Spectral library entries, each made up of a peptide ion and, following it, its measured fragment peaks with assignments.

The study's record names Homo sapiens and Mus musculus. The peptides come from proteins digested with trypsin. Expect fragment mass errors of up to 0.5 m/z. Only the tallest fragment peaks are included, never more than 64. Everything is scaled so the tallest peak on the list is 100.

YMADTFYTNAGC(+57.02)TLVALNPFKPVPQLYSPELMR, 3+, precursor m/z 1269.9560
617.32   4 <y10^2> | 732.52   4 <y6> | 874.43   4 <b7-H2O> | 892.33   5 <b7> | 901.82   18 | 958.94   13 <y16^2> | 959.78   4 | 1008.60   4 <y8> | 1015.37   8 <y17^2> | 1051.01   25 <y18^2>
1051.70   9 | 1072.32   5 | 1100.09   6 <y19^2> | 1100.91   5 | 1104.13   4 | 1160.64   6 | 1166.46   10 | 1171.88   5 | 1172.91   5 | 1178.58   5 <b10>
1182.18   4 | 1208.07   6 | 1233.78   21 <y10> | 1234.78   11 <y10 13C> | 1243.98   4 | 1249.67   7 | 1253.28   6 | 1287.64   7 | 1310.83   20 | 1311.89   8
1316.11   47 <y23^2> | 1316.96   50 | 1318.01   5 | 1351.65   33 <y24^2> | 1352.57   24 | 1367.04   4 | 1408.62   47 <y25^2> | 1409.36   18 | 1410.06   19 | 1429.87   19 <y12>
1430.97   10 <y12 13C> | 1459.22   94 <y26^2> | 1460.11   73 | 1460.98   10 | 1519.33   6 | 1531.68   8 | 1532.73   6 | 1540.66   100 <y27^2> | 1541.42   53 | 1542.07   41
1605.43   6 | 1609.67   4 <b14> | 1614.46   64 | 1615.42   26 | 1616.11   9 | 1664.83   31 <y29^2> | 1665.49   12 | 1666.19   10 | 1692.12   4 | 1722.26   13 <y30^2>
1723.34   12 | 1757.87   9 <y31^2> | 1758.67   14 | 1759.58   4
Assignment confidence: 99%